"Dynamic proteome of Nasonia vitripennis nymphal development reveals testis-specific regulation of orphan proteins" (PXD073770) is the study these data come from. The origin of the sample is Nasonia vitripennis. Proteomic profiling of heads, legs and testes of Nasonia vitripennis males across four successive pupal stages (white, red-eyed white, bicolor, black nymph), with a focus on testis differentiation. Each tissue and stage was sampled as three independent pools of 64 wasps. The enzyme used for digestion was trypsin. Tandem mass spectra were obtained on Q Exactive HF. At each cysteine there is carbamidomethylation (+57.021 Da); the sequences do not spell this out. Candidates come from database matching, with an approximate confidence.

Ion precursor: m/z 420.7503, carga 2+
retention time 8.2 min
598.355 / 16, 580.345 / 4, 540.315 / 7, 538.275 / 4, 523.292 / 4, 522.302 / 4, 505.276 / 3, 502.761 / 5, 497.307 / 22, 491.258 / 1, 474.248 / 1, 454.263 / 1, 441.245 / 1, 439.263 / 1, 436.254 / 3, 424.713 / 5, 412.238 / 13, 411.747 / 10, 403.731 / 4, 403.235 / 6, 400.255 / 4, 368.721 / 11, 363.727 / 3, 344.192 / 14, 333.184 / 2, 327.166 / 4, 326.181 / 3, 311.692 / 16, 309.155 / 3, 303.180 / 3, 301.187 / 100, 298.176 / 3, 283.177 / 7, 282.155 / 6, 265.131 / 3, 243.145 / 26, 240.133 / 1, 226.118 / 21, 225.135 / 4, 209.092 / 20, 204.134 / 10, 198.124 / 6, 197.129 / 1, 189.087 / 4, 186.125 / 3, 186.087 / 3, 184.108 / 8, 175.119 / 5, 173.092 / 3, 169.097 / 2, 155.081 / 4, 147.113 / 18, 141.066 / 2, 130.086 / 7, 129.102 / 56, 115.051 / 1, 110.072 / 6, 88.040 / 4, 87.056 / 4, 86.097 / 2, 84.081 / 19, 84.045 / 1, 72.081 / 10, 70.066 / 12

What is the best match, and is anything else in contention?
NKTPVPGK (99%)

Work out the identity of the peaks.
y3 (301.187), y1-H2O (129.102), b2 (243.145), y5 (497.307), b2-NH3 (226.118), imm K-NH3 (84.081), y1 (147.113), y6 (598.355), b3 (344.192), prec-NH3++ (412.238), imm P (70.066), y2 (204.134), imm V (72.081), prec-H2O++ (411.747), y3-H2O (283.177), y1-NH3 (130.086), b5 (540.315), y6-H2O (580.345), a1 (87.056), y4 (400.255), internal-PG (155.081), b2-H2O (225.135), b5-H2O (522.302), b3-NH3 (327.166), b5-NH3 (523.292), internal-TPV (298.176), y2-H2O (186.125), b3-H2O (326.181), y7++ (363.727), internal-PV (197.129), b4 (441.245)

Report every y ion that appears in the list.
y1, y2, y3, y4, y5, y6 and y7.

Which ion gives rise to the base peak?
What appears at m/z 301.187 is y3, namely the last 3 residues (PGK), charge 1+.

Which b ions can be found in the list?
b2, b3, b4 and b5.

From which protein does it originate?
Large ribosomal subunit protein eL33 (A0A7M7QF19), residues 87 to 94.